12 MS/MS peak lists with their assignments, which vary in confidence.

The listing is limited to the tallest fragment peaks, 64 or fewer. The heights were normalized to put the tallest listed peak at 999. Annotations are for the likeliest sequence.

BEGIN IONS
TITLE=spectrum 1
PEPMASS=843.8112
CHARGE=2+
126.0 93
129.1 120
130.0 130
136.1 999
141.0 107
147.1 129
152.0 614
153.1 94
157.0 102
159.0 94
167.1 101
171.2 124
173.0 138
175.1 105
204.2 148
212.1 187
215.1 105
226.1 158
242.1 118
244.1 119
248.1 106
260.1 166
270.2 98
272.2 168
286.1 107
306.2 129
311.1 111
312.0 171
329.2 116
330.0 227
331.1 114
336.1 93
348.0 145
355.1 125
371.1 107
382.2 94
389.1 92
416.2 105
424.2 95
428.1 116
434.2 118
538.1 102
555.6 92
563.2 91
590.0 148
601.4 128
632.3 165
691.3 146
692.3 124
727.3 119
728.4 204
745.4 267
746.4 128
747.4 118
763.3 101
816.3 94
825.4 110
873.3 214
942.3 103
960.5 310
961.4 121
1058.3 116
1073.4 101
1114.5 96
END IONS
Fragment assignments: none made
Top candidate: none found
Precursor neutral mass: 1685.608 Da

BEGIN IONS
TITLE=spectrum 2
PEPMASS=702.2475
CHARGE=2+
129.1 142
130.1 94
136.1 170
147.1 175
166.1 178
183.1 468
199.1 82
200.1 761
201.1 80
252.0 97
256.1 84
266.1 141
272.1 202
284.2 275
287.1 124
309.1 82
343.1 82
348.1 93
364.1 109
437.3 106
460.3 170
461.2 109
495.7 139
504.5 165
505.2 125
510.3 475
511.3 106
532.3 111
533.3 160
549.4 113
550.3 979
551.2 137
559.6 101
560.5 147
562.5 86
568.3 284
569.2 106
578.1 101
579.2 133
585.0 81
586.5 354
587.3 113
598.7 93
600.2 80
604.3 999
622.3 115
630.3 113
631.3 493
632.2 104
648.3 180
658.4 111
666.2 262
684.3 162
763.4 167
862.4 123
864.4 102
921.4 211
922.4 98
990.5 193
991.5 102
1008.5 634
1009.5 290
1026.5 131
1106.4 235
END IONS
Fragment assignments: y1 +K (147.1) | y2 +H (284.2) | y4 +PE (510.3) | b2 +AQ (200.1) | b3 +S (287.1) | y1-H2O (129.1) | y2-H2O (266.1) | y5-H3PO4 (579.2) | y6-H3PO4 (666.2) | y9-H2O²⁺ (550.3) | y10-H3PO4 (1106.4) | b2-NH3 (183.1) | y4 isotope (511.3)
Top candidate: AQSGT(+79.97)DSS(+79.97)PEHK
ID confidence: 55%
Next best: AQS(+79.97)GT(+79.97)DSSPEHK (15%); AQS(+79.97)GTDSS(+79.97)PEHK (15%); AQSGTDS(+79.97)S(+79.97)PEHK (10%)
These differ only in where the modification sits.
Precursor neutral mass: 1402.480 Da

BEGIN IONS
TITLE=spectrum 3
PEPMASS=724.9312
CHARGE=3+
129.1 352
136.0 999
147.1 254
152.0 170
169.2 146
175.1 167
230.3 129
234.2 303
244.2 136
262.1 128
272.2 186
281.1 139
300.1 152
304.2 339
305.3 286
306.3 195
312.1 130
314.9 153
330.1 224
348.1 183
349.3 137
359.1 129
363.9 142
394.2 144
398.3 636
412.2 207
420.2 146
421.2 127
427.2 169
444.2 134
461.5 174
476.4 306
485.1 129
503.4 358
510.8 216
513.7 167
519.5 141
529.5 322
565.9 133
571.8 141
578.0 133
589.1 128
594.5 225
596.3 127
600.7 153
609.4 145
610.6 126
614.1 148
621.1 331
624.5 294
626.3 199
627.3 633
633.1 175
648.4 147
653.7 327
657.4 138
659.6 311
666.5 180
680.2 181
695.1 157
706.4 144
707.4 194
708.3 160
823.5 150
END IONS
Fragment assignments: y1 +K (147.1) | y2 +S (234.2) | y5 +PTA (503.4) | b7²⁺ (461.5) | y1-H2O (129.1) | y11-H3PO4²⁺ (578.0) | b3-H3PO4 (304.2) | b8-H3PO4²⁺ (476.4)
Top candidate: S(+79.97)PHRS(+79.97)PVQS(+79.97)AESS(+79.97)PTASK
ID confidence: 75%
Next best: S(+79.97)PHRS(+79.97)PVQSAES(+79.97)S(+79.97)PTASK (10%); S(+79.97)PHRS(+79.97)PVQS(+79.97)AES(+79.97)SPTASK (10%)
These differ only in where the modification sits.
Precursor neutral mass: 2171.772 Da

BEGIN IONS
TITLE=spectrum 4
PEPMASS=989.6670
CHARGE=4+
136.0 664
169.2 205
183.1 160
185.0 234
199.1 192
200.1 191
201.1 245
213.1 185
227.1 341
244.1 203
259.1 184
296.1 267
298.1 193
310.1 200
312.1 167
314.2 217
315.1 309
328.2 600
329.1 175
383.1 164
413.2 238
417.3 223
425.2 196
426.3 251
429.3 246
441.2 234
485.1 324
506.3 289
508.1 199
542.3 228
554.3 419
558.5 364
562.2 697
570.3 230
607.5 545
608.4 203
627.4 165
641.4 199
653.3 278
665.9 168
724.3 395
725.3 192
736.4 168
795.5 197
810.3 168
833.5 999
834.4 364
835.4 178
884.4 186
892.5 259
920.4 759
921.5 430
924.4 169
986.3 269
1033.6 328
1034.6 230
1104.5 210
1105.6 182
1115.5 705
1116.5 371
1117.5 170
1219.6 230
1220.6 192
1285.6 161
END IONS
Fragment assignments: none made
Top candidate: unassigned
Precursor neutral mass: 3954.639 Da

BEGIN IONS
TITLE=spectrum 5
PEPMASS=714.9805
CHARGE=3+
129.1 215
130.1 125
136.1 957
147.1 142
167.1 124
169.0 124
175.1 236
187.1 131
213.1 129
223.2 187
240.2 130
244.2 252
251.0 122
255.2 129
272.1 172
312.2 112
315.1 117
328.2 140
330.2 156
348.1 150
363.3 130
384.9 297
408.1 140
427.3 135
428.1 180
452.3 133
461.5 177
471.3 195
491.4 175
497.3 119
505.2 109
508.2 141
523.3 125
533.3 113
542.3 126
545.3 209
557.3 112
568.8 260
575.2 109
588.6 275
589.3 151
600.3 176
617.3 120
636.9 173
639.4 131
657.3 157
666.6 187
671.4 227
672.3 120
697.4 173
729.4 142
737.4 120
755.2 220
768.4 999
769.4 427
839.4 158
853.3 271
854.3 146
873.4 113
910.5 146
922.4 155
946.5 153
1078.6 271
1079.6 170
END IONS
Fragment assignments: y1 +R (175.1) | y2 +P (272.1) | y4 +QA (471.3) | y5 +E (600.3) | y6 +A (671.4) | y7 +P (768.4) | y7²⁺ (384.9) | y8 +A (839.4) | y9 +A (910.5) | y10²⁺ +A (491.4) | y11 +P (1078.6) | y12²⁺ +P (588.6) | y13²⁺ +P (636.9) | b12²⁺ (617.3) | y2-NH3 (255.2) | b5-H3PO4 (408.1) | b6-H3PO4 (575.2) | b8-H2O (853.3) | b14-H3PO4²⁺ (639.4) | y7 isotope (769.4) | b8-H2O isotope (854.3) | y11 isotope (1079.6)
Top candidate: GPS(+79.97)PSS(+79.97)PTPPPAAAPAEQAPR
ID confidence: 60%
Next best: GPSPS(+79.97)S(+79.97)PTPPPAAAPAEQAPR (20%); GPS(+79.97)PSSPT(+79.97)PPPAAAPAEQAPR (10%); GPS(+79.97)PS(+79.97)SPTPPPAAAPAEQAPR (5%)
These differ only in where the modification sits.
Precursor neutral mass: 2141.920 Da

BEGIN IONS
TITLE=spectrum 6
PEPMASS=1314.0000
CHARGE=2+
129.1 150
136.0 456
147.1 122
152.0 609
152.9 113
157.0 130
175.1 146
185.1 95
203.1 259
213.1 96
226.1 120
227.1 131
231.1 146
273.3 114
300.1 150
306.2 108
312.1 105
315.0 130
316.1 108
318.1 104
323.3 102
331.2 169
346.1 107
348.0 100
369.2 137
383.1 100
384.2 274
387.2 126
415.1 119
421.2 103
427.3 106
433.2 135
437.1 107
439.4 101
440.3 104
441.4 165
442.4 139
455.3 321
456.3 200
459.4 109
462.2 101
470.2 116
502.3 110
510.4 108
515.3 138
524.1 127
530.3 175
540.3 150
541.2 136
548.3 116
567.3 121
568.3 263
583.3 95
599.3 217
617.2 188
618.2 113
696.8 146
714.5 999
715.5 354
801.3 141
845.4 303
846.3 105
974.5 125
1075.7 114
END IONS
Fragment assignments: none made
Top candidate: unassigned
Precursor neutral mass: 2625.985 Da

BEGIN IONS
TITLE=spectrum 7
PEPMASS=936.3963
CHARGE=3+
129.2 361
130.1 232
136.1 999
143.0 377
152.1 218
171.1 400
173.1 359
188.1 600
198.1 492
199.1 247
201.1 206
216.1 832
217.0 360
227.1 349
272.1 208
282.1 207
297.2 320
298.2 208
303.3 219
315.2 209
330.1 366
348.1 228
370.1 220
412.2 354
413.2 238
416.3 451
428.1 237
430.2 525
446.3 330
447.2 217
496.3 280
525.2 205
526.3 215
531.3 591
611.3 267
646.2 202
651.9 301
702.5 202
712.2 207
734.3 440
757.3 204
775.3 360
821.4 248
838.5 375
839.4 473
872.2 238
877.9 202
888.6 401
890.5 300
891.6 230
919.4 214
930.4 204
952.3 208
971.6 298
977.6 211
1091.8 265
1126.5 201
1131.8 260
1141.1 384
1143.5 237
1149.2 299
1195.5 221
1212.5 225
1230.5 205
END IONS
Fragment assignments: y3 +RLK (416.3) | y4 +D (531.3) | y5 +D (646.2) | y6 +E (775.3) | y7 +D (890.5) | b2 +NT (216.1) | b3 +V (315.2) | b4 +D (430.2) | b5²⁺ +L (272.1) | y1-H2O (129.2) | y6-H2O (757.3) | y16-H3PO4²⁺ (977.6) | b2-H2O (198.1) | b3-H2O (297.2) | b5-H2O (525.2) | b5-NH3 (526.3) | b8-H3PO4 (839.4) | b8-H2O (919.4) | a2 (188.1) | precursor-H2O³⁺ (930.4)
Top candidate: NTVDLVNT(+79.97)HHLHS(+79.97)SSDDEDDRLK
ID confidence: 30%
Next best: NTVDLVNTHHLHS(+79.97)SS(+79.97)DDEDDRLK (15%); NTVDLVNT(+79.97)HHLHSS(+79.97)SDDEDDRLK (15%); NTVDLVNT(+79.97)HHLHSSS(+79.97)DDEDDRLK (15%); anything else (25%)
These differ only in where the modification sits.
Precursor neutral mass: 2806.167 Da

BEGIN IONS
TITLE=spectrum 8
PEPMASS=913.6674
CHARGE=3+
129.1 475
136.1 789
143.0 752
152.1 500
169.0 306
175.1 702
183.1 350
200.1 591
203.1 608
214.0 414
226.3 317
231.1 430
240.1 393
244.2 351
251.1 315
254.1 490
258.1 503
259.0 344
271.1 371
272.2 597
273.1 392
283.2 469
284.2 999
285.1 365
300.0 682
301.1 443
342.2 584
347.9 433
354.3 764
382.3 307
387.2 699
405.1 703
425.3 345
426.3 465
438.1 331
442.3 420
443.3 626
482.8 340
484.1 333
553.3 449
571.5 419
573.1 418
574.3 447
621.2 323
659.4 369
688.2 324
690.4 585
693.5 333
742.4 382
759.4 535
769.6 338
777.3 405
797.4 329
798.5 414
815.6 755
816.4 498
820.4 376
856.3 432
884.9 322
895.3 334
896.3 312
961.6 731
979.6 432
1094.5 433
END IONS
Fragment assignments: y3 +EEK (405.1) | y5 +SE (621.2) | y15²⁺ (856.3) | b2 +AA (143.0) | b3 +A (214.0) | b4 +Q (342.2) | b5 +T (443.3) | y7-H3PO4 (777.3)
Top candidate: AAAQTQPADSSDDSSDDSDSS(+79.97)SEEEK
ID confidence: 70%
Next best: AAAQTQPADSSDDSSDDSDS(+79.97)SSEEEK (20%); AAAQTQPADSSDDSSDDSDSSS(+79.97)EEEK (5%)
These differ only in where the modification sits.
Precursor neutral mass: 2737.980 Da

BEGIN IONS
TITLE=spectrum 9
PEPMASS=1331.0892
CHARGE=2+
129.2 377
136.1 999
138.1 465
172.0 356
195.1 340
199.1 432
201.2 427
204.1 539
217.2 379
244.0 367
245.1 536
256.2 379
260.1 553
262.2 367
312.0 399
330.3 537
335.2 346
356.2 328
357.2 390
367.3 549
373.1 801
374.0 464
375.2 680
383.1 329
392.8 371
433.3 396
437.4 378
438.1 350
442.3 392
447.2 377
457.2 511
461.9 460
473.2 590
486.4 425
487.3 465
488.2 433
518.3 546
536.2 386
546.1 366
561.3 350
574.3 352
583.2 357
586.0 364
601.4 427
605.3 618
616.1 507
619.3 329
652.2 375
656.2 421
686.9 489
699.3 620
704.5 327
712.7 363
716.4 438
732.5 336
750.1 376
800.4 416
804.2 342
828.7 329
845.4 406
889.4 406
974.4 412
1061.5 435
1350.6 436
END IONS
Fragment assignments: y2 +LK (260.1) | y3 +D (375.2) | y5 +II (601.4) | y6 +D (716.4) | y7 +E (845.4) | y8 +E (974.4) | y9 +S (1061.5) | y12 +MAS (1350.6) | y13²⁺ +L (732.5) | b7 (652.2)
Top candidate: EGS(+79.97)PGSGSSPFQLMASSEEDIIDLK
ID confidence: 60%
Next best: EGSPGSGSS(+79.97)PFQLMASSEEDIIDLK (25%); EGSPGS(+79.97)GSSPFQLMASSEEDIIDLK (5%); EGSPGSGS(+79.97)SPFQLMASSEEDIIDLK (5%)
These differ only in where the modification sits.
Precursor neutral mass: 2660.164 Da

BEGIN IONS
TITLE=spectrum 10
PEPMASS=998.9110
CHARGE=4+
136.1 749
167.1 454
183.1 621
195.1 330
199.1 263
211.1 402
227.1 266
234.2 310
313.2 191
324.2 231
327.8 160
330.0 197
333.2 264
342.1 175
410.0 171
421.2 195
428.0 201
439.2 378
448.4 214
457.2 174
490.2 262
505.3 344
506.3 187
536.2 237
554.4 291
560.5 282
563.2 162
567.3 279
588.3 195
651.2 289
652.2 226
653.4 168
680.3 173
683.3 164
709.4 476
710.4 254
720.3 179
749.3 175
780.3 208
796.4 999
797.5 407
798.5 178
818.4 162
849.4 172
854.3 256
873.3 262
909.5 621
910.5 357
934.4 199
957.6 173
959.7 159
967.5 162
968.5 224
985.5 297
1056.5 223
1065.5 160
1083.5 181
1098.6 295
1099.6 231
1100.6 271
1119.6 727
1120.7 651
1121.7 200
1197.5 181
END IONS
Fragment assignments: none made
Top candidate: unidentified
Precursor neutral mass: 3991.615 Da

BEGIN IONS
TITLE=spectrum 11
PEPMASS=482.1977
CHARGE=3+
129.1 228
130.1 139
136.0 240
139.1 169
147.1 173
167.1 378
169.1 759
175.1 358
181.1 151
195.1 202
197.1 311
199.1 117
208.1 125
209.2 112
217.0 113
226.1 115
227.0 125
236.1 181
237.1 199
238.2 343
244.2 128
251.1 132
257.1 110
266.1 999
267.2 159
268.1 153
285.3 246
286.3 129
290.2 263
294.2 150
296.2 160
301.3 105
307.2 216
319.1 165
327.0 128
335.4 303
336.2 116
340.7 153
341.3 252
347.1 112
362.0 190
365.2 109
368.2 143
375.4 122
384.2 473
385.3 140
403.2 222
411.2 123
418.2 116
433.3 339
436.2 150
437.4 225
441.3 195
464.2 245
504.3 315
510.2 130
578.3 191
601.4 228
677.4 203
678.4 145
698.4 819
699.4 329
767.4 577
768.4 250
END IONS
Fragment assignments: y1 +R (175.1) | y2 +D (290.2) | y3 +L (403.2) | y4 +T (504.3) | y5 +P (601.4) | y5²⁺ (301.3) | y7²⁺ +PS(+79.97) (433.3) | b2 +ES (217.0) | b10²⁺ (578.3) | b2-H2O (199.1) | b3 or y7-H3PO4²⁺ (384.2)
Top candidate: ESS(+79.97)PVPS(+79.97)PTLDR
ID confidence: 95%
Mods: phosphorylation on S3 and phosphorylation on S7 | Chemical formula: C54H91N15O27P2 | Precursor neutral mass: 1443.571 Da

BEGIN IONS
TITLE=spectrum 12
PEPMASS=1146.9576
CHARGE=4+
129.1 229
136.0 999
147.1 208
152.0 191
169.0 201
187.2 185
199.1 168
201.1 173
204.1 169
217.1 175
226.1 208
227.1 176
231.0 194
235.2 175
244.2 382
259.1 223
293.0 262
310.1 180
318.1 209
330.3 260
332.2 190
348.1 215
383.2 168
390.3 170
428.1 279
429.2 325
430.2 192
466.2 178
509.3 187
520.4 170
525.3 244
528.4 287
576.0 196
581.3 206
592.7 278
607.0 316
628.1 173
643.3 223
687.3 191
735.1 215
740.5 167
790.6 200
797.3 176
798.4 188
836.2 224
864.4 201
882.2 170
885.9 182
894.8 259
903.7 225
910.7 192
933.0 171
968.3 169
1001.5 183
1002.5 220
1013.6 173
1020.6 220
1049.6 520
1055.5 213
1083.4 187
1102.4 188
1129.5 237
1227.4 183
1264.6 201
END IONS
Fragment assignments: none made
Top candidate: unidentified
Precursor neutral mass: 4583.801 Da

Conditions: Taxonomy: Mus musculus. The mass spectrometer used for acquisition was Orbitrap Fusion Lumos. Fragment tolerance: 0.5 m/z.